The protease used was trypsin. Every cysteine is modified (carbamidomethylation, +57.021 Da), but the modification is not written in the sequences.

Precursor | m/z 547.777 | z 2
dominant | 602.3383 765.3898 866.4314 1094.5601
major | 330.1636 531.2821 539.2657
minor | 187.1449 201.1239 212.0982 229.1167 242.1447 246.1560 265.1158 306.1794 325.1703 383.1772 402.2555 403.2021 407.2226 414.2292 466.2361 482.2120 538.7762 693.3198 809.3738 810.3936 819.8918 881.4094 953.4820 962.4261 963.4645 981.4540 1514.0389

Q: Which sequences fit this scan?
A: LDTYAEGVAR 0.99

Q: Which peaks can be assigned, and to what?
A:
765.39,y7
866.43,y8
531.28,y5
539.27,precursor-NH3++
330.16,b3
201.12,a2
981.45,y9
229.12,b2
538.78,precursor-H2O++
963.46,y9-H2O
246.16,y2
693.32,b6
265.12,internal-TY

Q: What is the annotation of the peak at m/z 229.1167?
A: At m/z 229.1167 the ion is b2, which denotes the first 2 residues (LD), charge 1+.

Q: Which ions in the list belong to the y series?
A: y2, y5, y7, y8 and y9.